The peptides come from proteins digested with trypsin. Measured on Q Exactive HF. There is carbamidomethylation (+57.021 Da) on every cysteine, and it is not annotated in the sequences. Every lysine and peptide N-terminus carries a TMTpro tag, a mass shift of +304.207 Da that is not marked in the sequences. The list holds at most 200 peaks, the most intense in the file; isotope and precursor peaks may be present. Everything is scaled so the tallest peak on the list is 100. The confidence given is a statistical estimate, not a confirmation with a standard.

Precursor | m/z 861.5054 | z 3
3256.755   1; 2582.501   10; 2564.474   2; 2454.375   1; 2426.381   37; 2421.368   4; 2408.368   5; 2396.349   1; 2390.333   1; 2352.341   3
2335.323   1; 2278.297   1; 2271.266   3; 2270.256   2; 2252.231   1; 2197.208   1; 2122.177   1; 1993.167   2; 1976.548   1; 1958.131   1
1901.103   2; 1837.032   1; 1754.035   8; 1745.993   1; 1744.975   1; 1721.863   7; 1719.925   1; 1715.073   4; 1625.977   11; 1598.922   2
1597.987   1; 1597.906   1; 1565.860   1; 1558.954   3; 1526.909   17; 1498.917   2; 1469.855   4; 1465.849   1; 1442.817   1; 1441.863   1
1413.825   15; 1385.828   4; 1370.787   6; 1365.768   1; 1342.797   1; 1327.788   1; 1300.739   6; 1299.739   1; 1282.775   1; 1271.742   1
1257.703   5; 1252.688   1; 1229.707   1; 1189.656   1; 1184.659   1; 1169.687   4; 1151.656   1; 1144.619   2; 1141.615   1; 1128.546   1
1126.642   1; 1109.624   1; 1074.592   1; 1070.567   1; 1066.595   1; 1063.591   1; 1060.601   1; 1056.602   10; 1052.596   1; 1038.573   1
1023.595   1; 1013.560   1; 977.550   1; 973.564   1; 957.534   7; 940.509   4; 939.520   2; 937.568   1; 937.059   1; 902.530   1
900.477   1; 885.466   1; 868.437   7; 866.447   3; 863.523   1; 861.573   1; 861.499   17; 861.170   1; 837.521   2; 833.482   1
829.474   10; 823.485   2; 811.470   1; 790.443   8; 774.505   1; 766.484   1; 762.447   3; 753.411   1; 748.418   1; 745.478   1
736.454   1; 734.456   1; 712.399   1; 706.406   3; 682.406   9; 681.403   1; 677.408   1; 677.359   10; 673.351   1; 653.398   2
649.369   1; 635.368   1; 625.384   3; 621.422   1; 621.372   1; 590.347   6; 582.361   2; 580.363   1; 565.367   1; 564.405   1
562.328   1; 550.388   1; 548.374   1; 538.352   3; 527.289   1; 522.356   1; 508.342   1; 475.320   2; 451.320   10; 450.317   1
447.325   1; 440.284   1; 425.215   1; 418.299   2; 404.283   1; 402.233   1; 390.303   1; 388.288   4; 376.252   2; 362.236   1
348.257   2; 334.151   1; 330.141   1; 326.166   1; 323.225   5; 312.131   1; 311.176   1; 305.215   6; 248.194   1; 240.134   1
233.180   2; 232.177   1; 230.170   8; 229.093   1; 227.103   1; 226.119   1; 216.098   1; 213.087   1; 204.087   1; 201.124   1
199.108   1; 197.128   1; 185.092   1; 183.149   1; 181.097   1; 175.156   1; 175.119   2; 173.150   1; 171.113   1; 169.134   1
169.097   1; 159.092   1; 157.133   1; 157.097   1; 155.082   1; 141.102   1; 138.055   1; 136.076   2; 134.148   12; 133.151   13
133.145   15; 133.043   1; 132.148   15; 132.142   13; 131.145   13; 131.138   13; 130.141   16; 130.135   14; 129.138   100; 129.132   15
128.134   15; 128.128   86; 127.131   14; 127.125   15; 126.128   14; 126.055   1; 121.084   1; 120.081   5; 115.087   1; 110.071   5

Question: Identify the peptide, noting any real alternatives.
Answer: {"GIDYDKLIVQFGSSK": "confident"}

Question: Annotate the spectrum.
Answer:
120.081	Imm-F
121.084	Imm-F 13C
126.128	reporter ion
127.125	reporter ion
127.131	reporter ion
128.128	reporter ion
128.134	reporter ion
129.132	reporter ion
129.138	reporter ion
130.135	reporter ion
130.141	reporter ion
131.138	reporter ion
131.145	reporter ion
132.142	reporter ion
132.148	reporter ion
133.145	reporter ion
133.151	reporter ion
134.148	reporter ion
136.076	Imm-Y
305.215	whole tag
362.236	b1
447.325	a2
451.320	y1
475.320	b2
538.352	y2
590.347	b3
625.384	y3
682.406	y4
753.411	b4
774.505	int DKLI
811.470	y5-H2O
829.474	y5
868.437	b5
939.520	y6-H2O
940.509	y6-NH3
957.534	y6
1056.602	y7
1066.595	b14²⁺
1169.687	y8
1282.775	y9
1300.739	b6
1385.828	a7
1413.825	b7
1498.917	a8
1526.909	b8
1597.987	a9
1625.977	b9
1715.073	y10
1754.035	b10
1901.103	b11
1958.131	b12
1993.167	y12
2582.501	prec

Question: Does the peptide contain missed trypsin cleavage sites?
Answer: The sequence shows 1: after K6.

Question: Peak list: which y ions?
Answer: y1, y2, y3, y4, y5, y6, y7, y8, y9, y10 and y12.

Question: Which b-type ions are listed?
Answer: b1, b2, b3, b4, b5, b6, b7, b8, b9, b10, b11, b12 and b14.